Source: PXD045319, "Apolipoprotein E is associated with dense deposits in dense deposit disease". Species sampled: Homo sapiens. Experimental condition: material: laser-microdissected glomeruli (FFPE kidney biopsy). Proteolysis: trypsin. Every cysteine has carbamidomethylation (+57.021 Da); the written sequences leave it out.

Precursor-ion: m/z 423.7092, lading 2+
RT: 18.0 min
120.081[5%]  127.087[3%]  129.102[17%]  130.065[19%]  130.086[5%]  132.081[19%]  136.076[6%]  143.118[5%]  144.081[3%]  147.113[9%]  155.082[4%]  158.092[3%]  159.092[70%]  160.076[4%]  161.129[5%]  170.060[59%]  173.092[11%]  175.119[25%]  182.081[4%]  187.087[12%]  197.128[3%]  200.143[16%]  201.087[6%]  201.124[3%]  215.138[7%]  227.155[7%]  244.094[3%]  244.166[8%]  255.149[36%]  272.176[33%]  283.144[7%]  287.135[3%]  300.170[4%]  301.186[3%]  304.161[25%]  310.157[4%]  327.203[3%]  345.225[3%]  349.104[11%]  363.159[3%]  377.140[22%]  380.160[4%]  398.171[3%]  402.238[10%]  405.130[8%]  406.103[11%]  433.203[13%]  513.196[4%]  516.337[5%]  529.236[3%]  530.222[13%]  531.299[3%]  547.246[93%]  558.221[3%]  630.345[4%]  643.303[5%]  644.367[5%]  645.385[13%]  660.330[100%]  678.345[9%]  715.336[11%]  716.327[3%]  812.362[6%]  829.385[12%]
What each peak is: y1 +R (175.119), y2 +Q[Deamidated] (304.161), y5 +ADG (547.246), y6 +I (660.330), b2 +WI (300.170), y1-17 (158.092), y2-17 (287.135), y5-18 (529.236), y5-17 (530.222), y6-17 (643.303), a2 (272.176), internal ADG (244.094), Imm-W (159.092)
Call: WIADGQ[Deamidated]R [95%]
Molecular formula: C37H55N11O12
Mass error: +0.8 ppm
Intensity explained: 46%
Protein match: tRNA (guanine(10)-N(2))-methyltransferase TRMT11 (TRMT11, Q7Z4G4)
Location: 174-180
Taxon: Homo sapiens
Measured neutral mass: 845.404 Da
Residues the ladder does not order: A3-G5